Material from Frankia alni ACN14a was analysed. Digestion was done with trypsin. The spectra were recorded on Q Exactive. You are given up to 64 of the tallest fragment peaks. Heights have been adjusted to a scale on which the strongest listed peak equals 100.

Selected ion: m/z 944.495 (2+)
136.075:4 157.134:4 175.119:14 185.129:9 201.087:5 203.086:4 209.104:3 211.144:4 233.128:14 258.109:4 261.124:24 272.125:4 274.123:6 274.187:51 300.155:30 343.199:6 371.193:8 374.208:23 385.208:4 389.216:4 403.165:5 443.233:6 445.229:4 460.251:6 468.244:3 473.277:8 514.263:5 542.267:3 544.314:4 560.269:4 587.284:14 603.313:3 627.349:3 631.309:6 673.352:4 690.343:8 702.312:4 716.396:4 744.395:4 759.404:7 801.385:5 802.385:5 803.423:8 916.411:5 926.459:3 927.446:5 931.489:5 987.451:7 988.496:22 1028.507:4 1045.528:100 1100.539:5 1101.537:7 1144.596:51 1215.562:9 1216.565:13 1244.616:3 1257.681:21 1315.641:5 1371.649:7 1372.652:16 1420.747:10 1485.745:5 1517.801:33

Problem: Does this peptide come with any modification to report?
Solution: Negative.

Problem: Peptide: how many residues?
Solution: 18 residues.

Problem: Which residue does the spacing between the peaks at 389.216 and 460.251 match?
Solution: With a residue mass of 71.037, alanine (A) matches the gap of 71.035.

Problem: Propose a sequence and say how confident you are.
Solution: LADAPYLVGGQLTEADVR (prob. 0.99)

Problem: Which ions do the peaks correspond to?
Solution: 175.119 = y1 | 274.187 = y2 | 389.216 = y3 | 460.251 = y4 | 690.343 = y6 | 803.423 = y7 | 931.489 = y8 | 1045.528 = y10 | 1144.596 = y11 | 1257.681 = y12 | 1420.747 = y13 | 1517.801 = y14 | 759.404 = y14++ | 185.129 = b2 | 300.155 = b3 | 371.193 = b4 | 468.244 = b5 | 631.309 = b6 | 744.395 = b7 | 1028.507 = y10-NH3 | 514.263 = y10-H2O++ | 157.134 = a2 | 343.199 = a4 | 603.313 = a6 | 716.396 = a7 | 201.087 = int(EA) | 233.128 = int(PY-CO) | 258.109 = int(ADA) | 261.124 = int(PY) | 374.208 = int(PYL) | 473.277 = int(PYLV) | 136.075 = imm(Y)

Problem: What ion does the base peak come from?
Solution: The peak at m/z 1045.528 is y10: the last 10 residues (GGQLTEADVR), charge 1+.